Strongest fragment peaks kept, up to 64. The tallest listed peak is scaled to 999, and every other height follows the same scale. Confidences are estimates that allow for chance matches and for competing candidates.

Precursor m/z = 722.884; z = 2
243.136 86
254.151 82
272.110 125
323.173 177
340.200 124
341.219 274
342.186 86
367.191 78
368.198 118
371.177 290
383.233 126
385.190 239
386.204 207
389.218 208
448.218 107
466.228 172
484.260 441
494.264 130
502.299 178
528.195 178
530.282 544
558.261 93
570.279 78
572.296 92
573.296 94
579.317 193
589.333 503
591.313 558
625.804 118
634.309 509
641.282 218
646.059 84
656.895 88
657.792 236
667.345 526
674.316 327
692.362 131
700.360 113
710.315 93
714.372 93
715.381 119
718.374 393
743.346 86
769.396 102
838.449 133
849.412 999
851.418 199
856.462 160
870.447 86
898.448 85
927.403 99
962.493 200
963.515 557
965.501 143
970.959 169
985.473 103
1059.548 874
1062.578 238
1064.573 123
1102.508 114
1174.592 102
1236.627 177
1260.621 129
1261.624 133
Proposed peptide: LASNPIMESIGNAK
Assignment confidence: 0.99
Molecular formula: C61H105N17O21S
Share of listed intensity explained: 40%
Cleavages seen: 8 of 13
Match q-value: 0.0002
Organism: Homo sapiens
Observed mass: 1443.753 Da
Termini: one end was not made by the enzyme
Labelled peaks:
- y4+, 389.218
- y5+, 502.299
- y6+, 589.333
- y7+, 718.374
- y8+, 849.412
- y9+, 962.493
- y10+, 1059.548
- y10++, 530.282
- y12+, 1260.621
- b4+, 386.204
- y6-NH3+, 572.296
- y7-H2O+, 700.360
- b3-H2O+, 254.151
- b4-H2O+, 368.198
- b5-NH3+, 466.228
- b6-NH3+, 579.317
- precursor-NH3++, 714.372
- internal PIM, 342.186
- internal PIMES, 558.261
- y12+ 13C, 1261.624

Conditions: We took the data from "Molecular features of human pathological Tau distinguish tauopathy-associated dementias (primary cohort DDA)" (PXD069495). Sample species: Homo sapiens. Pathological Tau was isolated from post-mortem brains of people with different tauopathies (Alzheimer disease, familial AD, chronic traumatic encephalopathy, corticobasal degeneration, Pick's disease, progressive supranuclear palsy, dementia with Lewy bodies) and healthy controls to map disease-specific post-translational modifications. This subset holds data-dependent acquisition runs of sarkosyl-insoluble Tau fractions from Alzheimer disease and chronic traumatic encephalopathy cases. Sample conditions: material: cerebral cortex; clinical group: Alzheimer disease; extract: sarkosyl-insoluble fraction. Enzymatic digestion was performed using trypsin. The instrument was timsTOF Pro.